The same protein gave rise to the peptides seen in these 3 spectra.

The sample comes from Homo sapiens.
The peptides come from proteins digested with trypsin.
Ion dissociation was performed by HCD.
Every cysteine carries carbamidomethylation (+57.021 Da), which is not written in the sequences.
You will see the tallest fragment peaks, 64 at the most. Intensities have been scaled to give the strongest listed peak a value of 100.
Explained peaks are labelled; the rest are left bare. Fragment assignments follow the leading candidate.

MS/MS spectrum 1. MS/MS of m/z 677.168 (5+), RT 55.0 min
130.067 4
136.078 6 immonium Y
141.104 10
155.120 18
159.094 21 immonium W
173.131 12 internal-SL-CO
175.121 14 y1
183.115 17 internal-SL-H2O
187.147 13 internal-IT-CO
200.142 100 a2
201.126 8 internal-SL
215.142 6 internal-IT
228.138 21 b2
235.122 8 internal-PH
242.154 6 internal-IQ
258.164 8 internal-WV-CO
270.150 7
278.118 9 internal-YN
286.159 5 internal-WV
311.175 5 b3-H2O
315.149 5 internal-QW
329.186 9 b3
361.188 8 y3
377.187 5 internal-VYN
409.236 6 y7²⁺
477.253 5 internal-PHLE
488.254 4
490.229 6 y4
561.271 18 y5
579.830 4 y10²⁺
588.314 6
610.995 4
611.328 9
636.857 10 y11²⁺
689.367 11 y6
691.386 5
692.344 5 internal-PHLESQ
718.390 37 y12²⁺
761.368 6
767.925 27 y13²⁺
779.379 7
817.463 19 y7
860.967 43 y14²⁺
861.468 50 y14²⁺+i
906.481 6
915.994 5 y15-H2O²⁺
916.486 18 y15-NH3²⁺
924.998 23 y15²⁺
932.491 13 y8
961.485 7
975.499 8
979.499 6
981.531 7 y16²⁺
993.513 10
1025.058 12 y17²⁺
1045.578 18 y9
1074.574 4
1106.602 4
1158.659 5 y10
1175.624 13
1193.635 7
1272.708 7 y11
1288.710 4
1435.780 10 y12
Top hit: NITLPHLESQSLSIQWVYNILDKKAEADR - 99%

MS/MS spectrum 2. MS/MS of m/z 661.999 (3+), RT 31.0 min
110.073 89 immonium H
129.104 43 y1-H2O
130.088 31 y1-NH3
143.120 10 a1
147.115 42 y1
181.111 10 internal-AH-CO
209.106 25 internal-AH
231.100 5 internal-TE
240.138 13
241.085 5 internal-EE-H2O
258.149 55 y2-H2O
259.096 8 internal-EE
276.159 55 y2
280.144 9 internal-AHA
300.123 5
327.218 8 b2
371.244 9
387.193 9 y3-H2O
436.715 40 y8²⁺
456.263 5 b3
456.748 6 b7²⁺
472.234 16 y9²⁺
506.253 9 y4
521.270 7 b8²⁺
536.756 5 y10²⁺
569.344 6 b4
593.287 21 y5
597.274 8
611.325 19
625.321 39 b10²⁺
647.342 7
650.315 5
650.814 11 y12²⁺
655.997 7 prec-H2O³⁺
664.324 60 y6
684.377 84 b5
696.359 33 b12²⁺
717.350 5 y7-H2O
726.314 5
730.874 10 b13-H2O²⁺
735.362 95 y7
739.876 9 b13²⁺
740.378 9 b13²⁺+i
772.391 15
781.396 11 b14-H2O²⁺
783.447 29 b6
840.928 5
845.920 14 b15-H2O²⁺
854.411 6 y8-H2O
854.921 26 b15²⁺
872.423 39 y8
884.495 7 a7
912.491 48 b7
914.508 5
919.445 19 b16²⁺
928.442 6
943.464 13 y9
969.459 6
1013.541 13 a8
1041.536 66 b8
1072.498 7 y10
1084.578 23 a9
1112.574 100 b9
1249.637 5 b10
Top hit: [Acetyl]-KRELDVEEAHAASTEEK - 98%

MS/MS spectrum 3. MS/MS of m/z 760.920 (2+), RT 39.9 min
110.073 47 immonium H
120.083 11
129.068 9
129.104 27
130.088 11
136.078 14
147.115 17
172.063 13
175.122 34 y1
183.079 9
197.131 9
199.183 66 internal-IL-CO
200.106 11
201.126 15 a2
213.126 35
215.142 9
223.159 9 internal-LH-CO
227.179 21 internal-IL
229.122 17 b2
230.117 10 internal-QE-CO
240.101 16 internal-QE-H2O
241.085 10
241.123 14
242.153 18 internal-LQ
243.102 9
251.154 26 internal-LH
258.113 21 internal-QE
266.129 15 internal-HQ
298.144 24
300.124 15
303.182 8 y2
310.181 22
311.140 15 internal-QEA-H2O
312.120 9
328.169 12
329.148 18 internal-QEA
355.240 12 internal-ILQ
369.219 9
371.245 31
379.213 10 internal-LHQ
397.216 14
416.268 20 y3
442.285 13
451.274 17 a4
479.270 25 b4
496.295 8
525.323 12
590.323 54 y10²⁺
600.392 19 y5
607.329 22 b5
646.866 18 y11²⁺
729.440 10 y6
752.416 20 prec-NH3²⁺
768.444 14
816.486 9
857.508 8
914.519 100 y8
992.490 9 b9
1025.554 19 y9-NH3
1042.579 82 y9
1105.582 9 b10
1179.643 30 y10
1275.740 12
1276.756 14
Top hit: N[Deamidated]ILHQGQEAILQR - 99%

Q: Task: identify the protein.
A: m7GpppX diphosphatase (DCPS, Q96C86).

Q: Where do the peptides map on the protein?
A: KRELDVEEAHAASTEEK (12-28), NITLPHLESQSLSIQWVYNILDKKAEADR (160-188), NILHQGQEAILQR (243-255).

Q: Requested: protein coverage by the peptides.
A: Covered residues: 59/337 (18%).